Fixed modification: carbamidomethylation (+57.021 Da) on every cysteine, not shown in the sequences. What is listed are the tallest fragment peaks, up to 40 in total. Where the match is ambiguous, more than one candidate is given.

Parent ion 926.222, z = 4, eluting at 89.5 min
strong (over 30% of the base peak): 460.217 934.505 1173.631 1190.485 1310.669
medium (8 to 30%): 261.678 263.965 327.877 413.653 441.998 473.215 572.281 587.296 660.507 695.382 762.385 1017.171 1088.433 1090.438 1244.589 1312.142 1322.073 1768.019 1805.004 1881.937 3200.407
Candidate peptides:
1) ELQQSIAREPSAPNFNVPAYQSTPAAPAAGPTPAPR (60%)
Annotated peaks:
  934.505 y10
  1173.631 y13
  1310.669 b12
  460.217 internal PAYQ
  695.382 y7
  572.281 internal PNFNV
  1881.937 b17
  473.215 internal PNFN

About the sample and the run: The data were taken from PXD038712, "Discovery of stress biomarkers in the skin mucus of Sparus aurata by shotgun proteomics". In terms of species, the sample is from Sparus aurata. Conditions of this sample: material: skin mucus; treatment: hypoxia. The peptides result from digestion with trypsin. The instrument used was Q Exactive.